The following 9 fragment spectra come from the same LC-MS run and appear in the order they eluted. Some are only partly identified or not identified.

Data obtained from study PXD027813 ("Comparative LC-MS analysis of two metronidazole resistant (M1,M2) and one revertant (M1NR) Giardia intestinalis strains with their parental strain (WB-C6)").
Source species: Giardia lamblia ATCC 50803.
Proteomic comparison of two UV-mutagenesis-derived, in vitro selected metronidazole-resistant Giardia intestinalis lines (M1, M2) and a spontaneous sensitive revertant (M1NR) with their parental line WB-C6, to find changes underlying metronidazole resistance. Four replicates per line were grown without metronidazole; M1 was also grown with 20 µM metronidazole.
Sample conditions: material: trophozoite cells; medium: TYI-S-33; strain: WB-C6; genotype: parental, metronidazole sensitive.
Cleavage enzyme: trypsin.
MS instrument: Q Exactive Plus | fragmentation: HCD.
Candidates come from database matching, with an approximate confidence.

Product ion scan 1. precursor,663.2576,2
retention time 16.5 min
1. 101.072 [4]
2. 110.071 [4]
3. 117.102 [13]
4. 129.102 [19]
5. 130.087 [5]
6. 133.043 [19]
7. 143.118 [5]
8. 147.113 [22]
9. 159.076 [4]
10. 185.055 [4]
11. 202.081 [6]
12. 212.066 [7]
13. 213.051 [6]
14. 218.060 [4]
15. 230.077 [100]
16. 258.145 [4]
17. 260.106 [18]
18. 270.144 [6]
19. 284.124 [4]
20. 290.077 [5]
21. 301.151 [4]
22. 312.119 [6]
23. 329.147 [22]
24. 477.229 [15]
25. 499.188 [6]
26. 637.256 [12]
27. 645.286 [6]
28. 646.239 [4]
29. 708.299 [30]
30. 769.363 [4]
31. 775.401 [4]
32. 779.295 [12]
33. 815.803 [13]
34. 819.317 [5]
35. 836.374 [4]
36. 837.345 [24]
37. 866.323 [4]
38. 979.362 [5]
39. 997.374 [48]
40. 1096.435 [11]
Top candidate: DNVC(+57.02)EAC(+57.02)GSE(+57.02)K
Match probability: 50%
Precursor neutral mass: 1324.501 Da
Annotated peaks: 230.077 b2; 997.374 y8; 708.299 y6; 837.345 y7; 329.147 b3; 147.113 y1; 133.043 Imm-C(cam); 129.102 y1-H2O; 260.106 internal VC(+57.02); 477.229 y4; 637.256 y5; 1096.435 y9; 212.066 b2-H2O; 202.081 a2; 213.051 b2-NH3; 499.188 y8++; 312.119 b3-NH3; 819.317 y7-H2O; 130.087 y1-NH3; 979.362 y8-H2O; 218.060 internal C(+57.02)G; 301.151 a3

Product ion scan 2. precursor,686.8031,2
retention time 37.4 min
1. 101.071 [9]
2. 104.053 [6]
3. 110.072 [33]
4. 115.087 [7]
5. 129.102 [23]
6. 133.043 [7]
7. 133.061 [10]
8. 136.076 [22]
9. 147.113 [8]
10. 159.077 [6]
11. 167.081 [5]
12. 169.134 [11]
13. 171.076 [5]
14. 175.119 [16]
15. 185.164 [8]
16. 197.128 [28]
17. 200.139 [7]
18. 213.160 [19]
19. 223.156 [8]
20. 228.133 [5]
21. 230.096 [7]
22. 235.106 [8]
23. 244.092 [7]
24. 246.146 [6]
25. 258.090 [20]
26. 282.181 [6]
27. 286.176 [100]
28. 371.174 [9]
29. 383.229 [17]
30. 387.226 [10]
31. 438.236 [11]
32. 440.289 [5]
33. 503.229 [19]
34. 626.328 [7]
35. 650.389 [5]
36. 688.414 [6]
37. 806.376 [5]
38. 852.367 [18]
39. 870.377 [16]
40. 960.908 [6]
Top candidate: EM(+15.99)AQHASVPC(+57.02)IN
Match probability: 60%
Precursor neutral mass: 1371.592 Da
Annotated peaks: 110.072 Imm-H; 503.229 y4; 852.367 b8-H2O; 870.377 b8; 133.061 y1; 371.174 internal PC(+57.02)I; 101.071 Imm-Q; 133.043 Imm-C(cam); 104.053 Imm-M; 246.146 y2; 806.376 b8-CH4SO; 228.133 y2-H2O

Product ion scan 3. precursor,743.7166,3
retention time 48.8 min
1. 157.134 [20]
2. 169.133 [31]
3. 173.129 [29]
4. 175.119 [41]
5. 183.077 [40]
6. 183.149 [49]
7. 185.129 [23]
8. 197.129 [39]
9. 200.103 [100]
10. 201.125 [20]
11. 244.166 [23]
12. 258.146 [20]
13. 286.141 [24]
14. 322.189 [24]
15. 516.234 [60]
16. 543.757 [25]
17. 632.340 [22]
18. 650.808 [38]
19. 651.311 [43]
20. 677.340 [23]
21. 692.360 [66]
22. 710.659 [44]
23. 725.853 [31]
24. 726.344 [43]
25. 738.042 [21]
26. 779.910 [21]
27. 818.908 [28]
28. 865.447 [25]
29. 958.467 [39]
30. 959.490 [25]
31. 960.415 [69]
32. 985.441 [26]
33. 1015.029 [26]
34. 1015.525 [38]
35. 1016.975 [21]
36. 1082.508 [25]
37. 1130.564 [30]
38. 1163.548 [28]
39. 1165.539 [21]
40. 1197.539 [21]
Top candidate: AQIDELKYGASNHNALVQEK with an M+1 precursor
Match probability: 60%
Precursor neutral mass: 2228.128 Da (M+1 peak)
Annotated peaks: 200.103 b2; 183.077 b2-NH3; 958.467 y17++; 1015.525 y18++ isotope; 1015.029 y18++; 779.910 y14++; 258.146 y2-H2O

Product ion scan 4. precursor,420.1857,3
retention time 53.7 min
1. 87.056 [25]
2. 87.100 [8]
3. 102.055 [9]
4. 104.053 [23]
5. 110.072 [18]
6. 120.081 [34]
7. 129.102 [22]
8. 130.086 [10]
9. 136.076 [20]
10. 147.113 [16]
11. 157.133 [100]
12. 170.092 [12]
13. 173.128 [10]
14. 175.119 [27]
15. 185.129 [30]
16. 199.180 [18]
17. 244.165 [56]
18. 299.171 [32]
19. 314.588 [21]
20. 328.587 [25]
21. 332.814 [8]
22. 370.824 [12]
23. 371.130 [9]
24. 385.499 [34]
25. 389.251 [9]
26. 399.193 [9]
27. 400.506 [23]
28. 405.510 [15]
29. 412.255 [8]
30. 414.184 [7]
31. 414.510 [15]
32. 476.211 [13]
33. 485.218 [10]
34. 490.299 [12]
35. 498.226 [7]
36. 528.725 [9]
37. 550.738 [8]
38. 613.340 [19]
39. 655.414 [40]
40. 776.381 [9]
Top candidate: NMEENITTLR with a calcium ion in place of two protons (+37.947 Da) (unlocalised)
Match probability: 40%
Precursor neutral mass: 1257.535 Da
Annotated peaks: 175.119 y1; 87.056 a1; 104.053 Imm-M; 414.510 p-NH3+++; 490.299 y4; 389.251 y3; 102.055 Imm-E; 498.226 y8-H2O++; 414.184 p-H2O+++

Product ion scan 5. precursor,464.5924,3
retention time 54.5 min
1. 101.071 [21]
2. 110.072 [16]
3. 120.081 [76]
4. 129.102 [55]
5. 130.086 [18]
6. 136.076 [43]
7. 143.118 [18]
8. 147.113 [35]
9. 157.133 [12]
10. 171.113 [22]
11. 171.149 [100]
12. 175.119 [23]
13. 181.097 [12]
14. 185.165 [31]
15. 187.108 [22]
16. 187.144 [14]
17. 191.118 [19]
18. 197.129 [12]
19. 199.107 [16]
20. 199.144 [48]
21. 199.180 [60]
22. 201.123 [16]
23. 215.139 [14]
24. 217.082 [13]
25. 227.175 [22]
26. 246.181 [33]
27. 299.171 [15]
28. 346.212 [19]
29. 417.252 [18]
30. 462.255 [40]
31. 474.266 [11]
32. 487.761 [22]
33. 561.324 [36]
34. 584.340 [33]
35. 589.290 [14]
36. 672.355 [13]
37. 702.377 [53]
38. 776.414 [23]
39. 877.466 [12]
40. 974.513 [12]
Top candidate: VVFAPTSQVSEVK with an M+1 precursor
Match probability: 99%
Cleavages seen: 10 of 12; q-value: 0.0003; Precursor neutral mass: 1390.755 Da (M+1 peak)
Annotated peaks: 171.149 a2; 120.081 Imm-F; 129.102 y1-H2O; 702.377 b7; 199.144 b2; 462.255 y4; 561.324 y5; 147.113 y1; 246.181 y2; 776.414 y7; 487.761 y9++; 187.108 internal VS; 171.113 internal PT-CO; 101.071 Imm-Q; 346.212 b3; 130.086 y1-NH3; 417.252 b4; 199.107 internal PT; 217.082 internal SE; 672.355 y6-NH3; 877.466 y8; 974.513 y9; 181.097 internal PT-H2O

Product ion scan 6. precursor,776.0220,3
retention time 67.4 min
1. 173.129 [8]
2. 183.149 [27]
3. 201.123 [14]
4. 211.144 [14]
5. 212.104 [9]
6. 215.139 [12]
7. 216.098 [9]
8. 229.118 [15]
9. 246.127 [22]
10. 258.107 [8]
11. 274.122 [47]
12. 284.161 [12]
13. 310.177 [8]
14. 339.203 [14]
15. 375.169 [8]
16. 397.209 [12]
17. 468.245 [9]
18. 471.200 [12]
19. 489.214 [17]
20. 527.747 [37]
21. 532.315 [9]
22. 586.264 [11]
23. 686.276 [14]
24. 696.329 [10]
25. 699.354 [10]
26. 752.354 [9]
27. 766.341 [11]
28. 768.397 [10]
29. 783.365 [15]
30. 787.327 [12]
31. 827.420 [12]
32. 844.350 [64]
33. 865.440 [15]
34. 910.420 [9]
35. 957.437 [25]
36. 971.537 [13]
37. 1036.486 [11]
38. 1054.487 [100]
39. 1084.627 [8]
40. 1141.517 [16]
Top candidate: LC(+57.02)TNPLQENNSPLGTC(+57.02)ESYK with an M+1 precursor
Match probability: 99%
Cleavages seen: 13 of 19; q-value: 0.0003; Protein: High cysteine membrane protein Group 1 (GL50803_0016318, A8BEV3); Species: Giardia intestinalis; Precursor neutral mass: 2325.044 Da (M+1 peak)
Annotated peaks: 1054.487 y9; 844.350 y7; 274.122 b2; 527.747 y9++; 183.149 internal PL-CO; 957.437 y8; 246.127 a2; 489.214 b4; 1141.517 y10; 339.203 internal PLQ; 686.276 y5; 211.144 internal PL; 397.209 y3; 787.327 y6; 471.200 b4-H2O; 1036.486 y9-H2O; 586.264 b5; 699.354 b6; 696.329 internal PLQENN; 216.098 internal TN; 212.104 internal NP; 910.420 y16-NH3++; 468.245 internal PLQE; 310.177 y2; 375.169 b3; 258.107 internal QE

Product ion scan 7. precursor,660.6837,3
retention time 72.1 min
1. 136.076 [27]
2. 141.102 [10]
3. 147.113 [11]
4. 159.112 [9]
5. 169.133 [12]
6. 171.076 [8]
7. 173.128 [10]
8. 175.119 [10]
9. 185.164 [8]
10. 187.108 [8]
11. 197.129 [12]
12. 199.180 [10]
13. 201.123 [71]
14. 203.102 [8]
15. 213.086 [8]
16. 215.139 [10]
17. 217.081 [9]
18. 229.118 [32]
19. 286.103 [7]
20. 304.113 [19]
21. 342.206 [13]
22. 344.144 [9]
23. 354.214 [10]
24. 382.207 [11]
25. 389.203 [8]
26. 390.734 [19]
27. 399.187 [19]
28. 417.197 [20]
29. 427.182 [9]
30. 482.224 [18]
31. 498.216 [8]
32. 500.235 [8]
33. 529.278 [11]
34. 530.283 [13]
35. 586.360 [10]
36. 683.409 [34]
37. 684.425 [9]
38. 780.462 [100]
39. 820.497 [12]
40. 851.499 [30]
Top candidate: DLDTAPTAETIAPPPSALAK with an M+1 precursor
Match probability: 90%
Cleavages seen: 7 of 19; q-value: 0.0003; Protein: Radial spokehead-like protein (GL50803_0016720, A8BE66); Species: Giardia intestinalis; Precursor neutral mass: 1979.029 Da (M+1 peak)
Annotated peaks: 780.462 y8; 201.123 a2; 683.409 y7; 229.118 b2; 851.499 y9; 390.734 y8++; 399.187 internal PTAE; 342.206 y7++; 197.129 internal TI-H2O; 147.113 y1; 586.360 y6; 215.139 internal TI; 344.144 b3; 217.081 internal DT; 427.182 b4-H2O; 500.235 internal PTAET; 498.216 b5-H2O

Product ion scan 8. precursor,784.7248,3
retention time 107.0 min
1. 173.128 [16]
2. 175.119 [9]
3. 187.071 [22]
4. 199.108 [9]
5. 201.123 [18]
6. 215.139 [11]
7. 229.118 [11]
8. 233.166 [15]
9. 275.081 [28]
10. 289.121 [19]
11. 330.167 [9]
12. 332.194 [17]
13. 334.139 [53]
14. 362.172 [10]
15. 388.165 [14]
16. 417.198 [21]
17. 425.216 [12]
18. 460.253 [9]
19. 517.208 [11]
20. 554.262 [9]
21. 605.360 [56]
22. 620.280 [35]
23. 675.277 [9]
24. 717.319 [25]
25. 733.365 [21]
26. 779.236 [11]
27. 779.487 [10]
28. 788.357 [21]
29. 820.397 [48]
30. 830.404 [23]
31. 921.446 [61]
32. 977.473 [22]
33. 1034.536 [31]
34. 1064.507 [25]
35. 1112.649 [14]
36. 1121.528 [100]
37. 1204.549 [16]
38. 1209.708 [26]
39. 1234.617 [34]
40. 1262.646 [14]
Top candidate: NC(+57.02)LETGISTIDILTSIC(+57.02)QGQK with an M+1 precursor
Match probability: 99%
Cleavages seen: 14 of 20; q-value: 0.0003; Protein: Vacuolar ATP synthase subunit B (GL50803_0012216, A8BPV3); Species: Giardia intestinalis; Precursor neutral mass: 2351.153 Da (M+1 peak)
Annotated peaks: 921.446 y8; 820.397 y7; 620.280 y5; 1034.536 y9; 275.081 b2; 788.357 b7; 733.365 y6; 417.198 internal STID; 332.194 y3; 1204.549 b11; 388.165 b3; 1262.646 y11; 517.208 b4; 330.167 internal TID; 460.253 y4; 675.277 b6

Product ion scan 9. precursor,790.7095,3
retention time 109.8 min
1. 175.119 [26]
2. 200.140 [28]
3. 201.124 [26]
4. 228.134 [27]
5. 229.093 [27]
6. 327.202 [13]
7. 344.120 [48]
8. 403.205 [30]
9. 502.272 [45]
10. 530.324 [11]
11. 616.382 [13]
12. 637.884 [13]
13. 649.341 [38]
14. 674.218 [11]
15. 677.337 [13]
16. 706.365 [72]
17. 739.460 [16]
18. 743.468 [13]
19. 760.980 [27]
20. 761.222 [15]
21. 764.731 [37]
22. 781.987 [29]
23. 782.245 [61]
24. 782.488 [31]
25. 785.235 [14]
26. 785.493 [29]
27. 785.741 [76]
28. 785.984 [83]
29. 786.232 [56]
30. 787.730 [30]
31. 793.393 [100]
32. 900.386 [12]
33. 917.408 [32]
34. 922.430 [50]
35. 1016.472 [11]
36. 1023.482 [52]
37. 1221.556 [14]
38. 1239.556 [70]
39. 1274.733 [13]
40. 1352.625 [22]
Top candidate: NNDLTMVEVLSETESGFVNNR with an M+2 precursor
Match probability: 99%
Cleavages seen: 13 of 20; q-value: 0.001; Protein: Ankyrin repeat protein 1 (GL50803_0095192, A8B3S9); Species: Giardia intestinalis; Precursor neutral mass: 2369.107 Da (M+2 peak)
Annotated peaks: 793.393 y7; 706.365 y6; 1239.556 y11; 1023.482 y9; 922.430 y8; 344.120 b3; 502.272 y4; 649.341 y5; 917.408 b8; 403.205 y3; 229.093 b2; 175.119 y1; 201.124 internal LS; 1352.625 y12; 1221.556 y11-H2O; 900.386 b8-NH3; 1016.472 b9